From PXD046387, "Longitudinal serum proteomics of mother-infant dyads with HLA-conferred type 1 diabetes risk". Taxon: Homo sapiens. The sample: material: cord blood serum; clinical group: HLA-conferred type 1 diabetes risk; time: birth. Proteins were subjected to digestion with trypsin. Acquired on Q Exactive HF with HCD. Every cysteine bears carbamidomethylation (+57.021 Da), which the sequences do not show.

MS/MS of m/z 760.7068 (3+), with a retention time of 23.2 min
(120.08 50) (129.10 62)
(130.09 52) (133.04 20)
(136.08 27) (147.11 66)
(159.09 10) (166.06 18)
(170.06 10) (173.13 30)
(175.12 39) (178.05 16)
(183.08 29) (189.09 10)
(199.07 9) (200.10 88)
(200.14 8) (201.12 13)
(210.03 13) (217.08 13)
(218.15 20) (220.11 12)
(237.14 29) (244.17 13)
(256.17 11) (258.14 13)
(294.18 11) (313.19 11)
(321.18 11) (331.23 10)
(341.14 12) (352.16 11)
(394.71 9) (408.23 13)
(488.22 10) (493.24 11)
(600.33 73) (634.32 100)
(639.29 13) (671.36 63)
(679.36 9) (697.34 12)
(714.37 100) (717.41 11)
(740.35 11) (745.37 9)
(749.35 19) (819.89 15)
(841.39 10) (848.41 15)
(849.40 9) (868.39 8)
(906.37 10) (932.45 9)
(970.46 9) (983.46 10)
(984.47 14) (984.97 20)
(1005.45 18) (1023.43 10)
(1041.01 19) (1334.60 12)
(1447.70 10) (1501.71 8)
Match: AQLSELHCDKLHVDPENFK
Chance of being right: 99%
Alternative assignments: none close
Modified residues: only the fixed ones | Calculated monoisotopic mass: 2279.1005 Da | Error: -0.8 ppm | Share of listed intensity explained: 46% | Bonds covered: 11 of 18 | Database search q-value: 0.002 | Peptide ends: one end was not made by the enzyme | Residues the ladder does not order: A1-Q2, S4-L6, C8-L11, P15-E16
Fragment ions:
(120.08 50)[Imm-F] (129.10 62)[y1-18]
(130.09 52)[y1-17] (133.04 20)[Imm-C(cam)]
(136.08 27)[?] (147.11 66)[y1]
(159.09 10)[?] (166.06 18)[?]
(170.06 10)[?] (173.13 30)[?]
(175.12 39)[?] (178.05 16)[?]
(183.08 29)[b2-17] (189.09 10)[?]
(199.07 9)[?] (200.10 88)[b2]
(200.14 8)[?] (201.12 13)[?]
(210.03 13)[?] (217.08 13)[?]
(218.15 20)[?] (220.11 12)[?]
(237.14 29)[?] (244.17 13)[?]
(256.17 11)[?] (258.14 13)[?]
(294.18 11)[y2] (313.19 11)[b3]
(321.18 11)[?] (331.23 10)[?]
(341.14 12)[int. PEN] (352.16 11)[int. HVD]
(394.71 9)[?] (408.23 13)[y3]
(488.22 10)[int. PENF] (493.24 11)[y8^2+]
(600.33 73)[?] (634.32 100)[y5]
(639.29 13)[?] (671.36 63)[?]
(679.36 9)[?] (697.34 12)[?]
(714.37 100)[?] (717.41 11)[?]
(740.35 11)[?] (745.37 9)[?]
(749.35 19)[y6] (819.89 15)[y13^2+]
(841.39 10)[?] (848.41 15)[y7]
(849.40 9)[?] (868.39 8)[?]
(906.37 10)[?] (932.45 9)[?]
(970.46 9)[?] (983.46 10)[?]
(984.47 14)[y16^2+] (984.97 20)[b17-18^2+]
(1005.45 18)[?] (1023.43 10)[?]
(1041.01 19)[y17^2+] (1334.60 12)[?]
(1447.70 10)[?] (1501.71 8)[y12]